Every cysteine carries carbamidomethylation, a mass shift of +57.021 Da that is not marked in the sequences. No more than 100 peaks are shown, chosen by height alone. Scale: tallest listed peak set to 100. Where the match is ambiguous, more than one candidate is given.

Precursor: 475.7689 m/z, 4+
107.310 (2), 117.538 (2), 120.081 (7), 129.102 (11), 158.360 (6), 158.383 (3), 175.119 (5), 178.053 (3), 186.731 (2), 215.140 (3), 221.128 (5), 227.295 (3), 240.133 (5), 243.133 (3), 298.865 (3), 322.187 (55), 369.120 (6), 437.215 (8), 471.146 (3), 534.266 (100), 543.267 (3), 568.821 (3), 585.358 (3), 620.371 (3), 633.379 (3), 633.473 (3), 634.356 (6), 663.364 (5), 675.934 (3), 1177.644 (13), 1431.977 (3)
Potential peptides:
1) EKSPQIKIETLVPDFR, probability 90%
Modified residues: none; Molecular formula: C86H142N22O26; Calculated mass: 1899.0466 Da; Precursor error: -0.0 ppm; Bond coverage: 4 of 15; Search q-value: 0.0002; Neutral mass: 1899.046 Da; Residues the ladder does not order: E1-V12
Assignments: 534.27: y4, 322.19: y2, 437.22: y3, 120.08: imm F, 240.13: b2-18, 175.12: y1, 568.82: b10-18^2, 215.14: internal TL, 243.13: internal IE

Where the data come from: Material from Escherichia coli was analysed. The study asks which proteins localize E. coli mRNAs to the cell poles. Polar transcripts tagged with MS2 binding sites, or an untagged binding-site control, were expressed in a minicell-producing strain. Proteins bound to MS2-GFP were pulled down from purified minicells with anti-GFP and identified by LC-MS/MS. The sample: strain: chi1488 (minicell-producing); material: minicells (cell poles); extract: anti-GFP pull-down of MS2-GFP-bound RNA, on-bead tryptic digest. Protease: trypsin. Tandem mass spectra were obtained on Q Exactive Plus. Where isotope peaks gave a fragment's charge, it was converted to its singly charged m/z.